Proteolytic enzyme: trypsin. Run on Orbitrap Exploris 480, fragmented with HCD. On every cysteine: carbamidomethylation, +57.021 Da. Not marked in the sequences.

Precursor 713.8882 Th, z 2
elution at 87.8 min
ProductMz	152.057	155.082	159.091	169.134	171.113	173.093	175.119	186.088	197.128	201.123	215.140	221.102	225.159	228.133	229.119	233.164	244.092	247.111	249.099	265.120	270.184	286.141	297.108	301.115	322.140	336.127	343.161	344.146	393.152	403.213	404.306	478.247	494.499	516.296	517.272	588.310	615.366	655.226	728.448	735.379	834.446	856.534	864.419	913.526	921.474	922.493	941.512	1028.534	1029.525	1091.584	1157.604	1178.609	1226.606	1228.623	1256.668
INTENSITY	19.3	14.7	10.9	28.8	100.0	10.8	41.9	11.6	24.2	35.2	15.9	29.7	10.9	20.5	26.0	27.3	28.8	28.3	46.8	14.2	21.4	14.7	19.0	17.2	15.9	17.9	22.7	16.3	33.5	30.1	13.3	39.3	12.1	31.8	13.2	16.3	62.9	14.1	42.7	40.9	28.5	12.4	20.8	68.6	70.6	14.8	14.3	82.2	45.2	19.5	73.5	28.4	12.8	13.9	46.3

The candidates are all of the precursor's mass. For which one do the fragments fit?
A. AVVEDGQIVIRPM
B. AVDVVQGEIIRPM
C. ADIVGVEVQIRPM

The answer is A, AVVEDGQIVIRPM. Counting the matched b and y ions gives 10 for A, 6 for B and 3 for C.

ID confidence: 99%
Ions assigned:
171.11	b2
1157.60	y10
913.53	y8
615.37	y5
1256.67	y11
728.45	y6
516.30	y4
403.21	y3
247.11	y2
270.18	b3
301.12	internal DGQ
344.15	internal VED